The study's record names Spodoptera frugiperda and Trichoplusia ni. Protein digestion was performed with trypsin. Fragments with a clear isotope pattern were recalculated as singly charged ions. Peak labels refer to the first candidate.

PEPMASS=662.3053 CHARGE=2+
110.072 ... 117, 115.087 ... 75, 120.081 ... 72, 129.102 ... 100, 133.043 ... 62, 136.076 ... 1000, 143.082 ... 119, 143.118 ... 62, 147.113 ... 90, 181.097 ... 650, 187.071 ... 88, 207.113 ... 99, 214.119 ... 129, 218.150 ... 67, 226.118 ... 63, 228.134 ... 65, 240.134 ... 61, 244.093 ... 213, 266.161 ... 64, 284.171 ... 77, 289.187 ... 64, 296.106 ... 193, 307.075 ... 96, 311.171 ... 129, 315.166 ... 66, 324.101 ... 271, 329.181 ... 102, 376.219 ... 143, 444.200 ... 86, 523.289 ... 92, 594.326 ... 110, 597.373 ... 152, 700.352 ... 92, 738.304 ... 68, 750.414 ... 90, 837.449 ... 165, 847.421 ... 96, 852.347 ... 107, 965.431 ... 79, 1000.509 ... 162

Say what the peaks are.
{"147.113": "y1", "218.150": "y2", "289.187": "y3", "376.219": "y4", "523.289": "y5", "594.326": "y6", "750.414": "y8", "837.449": "y9", "1000.509": "y10", "324.101": "b2", "129.102": "y1-H2O", "296.106": "a2", "115.087": "internal-AA-CO", "143.082": "internal-AA", "228.134": "internal-GVA", "315.166": "internal-SGVA", "120.081": "imm F", "133.043": "imm C(cam)", "136.076": "imm Y"}

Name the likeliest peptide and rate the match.
YC(+57.02)YSGVAFSAAK (very high)

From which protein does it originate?
Thymidylate kinase (LOC118281775, A0A9R0F413, Spodoptera frugiperda), residues 96 to 107 (not unique: other genes encoding it, 1).

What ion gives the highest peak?
m/z: 136.076 | Ion: imm Y | Description: the immonium ion of tyrosine

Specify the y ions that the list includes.
y1, y2, y3, y4, y5, y6, y8, y9 and y10.